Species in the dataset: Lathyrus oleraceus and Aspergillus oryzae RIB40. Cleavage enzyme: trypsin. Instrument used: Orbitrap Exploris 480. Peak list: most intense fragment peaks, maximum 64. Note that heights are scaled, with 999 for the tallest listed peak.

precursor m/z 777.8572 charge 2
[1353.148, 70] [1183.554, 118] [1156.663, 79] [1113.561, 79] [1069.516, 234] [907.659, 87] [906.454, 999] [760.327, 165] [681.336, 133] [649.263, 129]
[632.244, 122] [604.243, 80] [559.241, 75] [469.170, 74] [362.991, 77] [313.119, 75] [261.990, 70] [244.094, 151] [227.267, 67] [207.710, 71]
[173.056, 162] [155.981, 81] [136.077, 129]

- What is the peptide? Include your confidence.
  DGAQNYPQC(+57.02)LNFK
How sure: very strong
Other candidates: none

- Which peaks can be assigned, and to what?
  136.08 -> Imm-Y, 173.06 -> b2, 244.09 -> b3, 469.17 -> b5-17, 649.26 -> b6, 681.34 -> y5, 906.45 -> y7, 1069.52 -> y8, 1183.55 -> y9

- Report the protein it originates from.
  DNA, SC001 (AO090001000221, Q2UNV1, Aspergillus oryzae), residues 186 to 198.

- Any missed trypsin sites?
  No, none.